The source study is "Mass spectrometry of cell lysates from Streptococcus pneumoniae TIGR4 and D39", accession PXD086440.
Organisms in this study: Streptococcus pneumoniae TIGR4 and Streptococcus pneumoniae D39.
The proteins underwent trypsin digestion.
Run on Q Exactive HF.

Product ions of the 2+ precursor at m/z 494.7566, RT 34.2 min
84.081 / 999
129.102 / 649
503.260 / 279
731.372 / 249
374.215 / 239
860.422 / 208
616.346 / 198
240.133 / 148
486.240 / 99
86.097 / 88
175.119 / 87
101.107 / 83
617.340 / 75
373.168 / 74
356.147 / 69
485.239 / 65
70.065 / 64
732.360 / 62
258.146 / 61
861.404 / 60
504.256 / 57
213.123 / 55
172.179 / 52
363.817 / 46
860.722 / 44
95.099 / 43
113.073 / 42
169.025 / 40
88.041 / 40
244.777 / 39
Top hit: KEDIEAAGR
Confidence: confident
PTMs: none; Theoretical neutral mass: 987.4985 Da; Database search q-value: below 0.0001; Organism: Streptococcus pneumoniae; Observed mass: 987.499 Da; Residues whose order the peaks leave open: A6-G8
Interpreted peaks: 84.08 is imm(K-NH3) | 86.10 is imm(L/I) | 88.04 is imm(D) | 101.11 is a1+ | 175.12 is y1+ | 240.13 is b2-H2O+ | 258.15 is b2+ | 356.15 is b3-NH3+ | 373.17 is b3+ | 374.22 is y4+ | 485.24 is y5-H2O+ | 486.24 is precursor-NH3++ | 503.26 is y5+ | 616.35 is y6+ | 731.37 is y7+ | 860.42 is y8+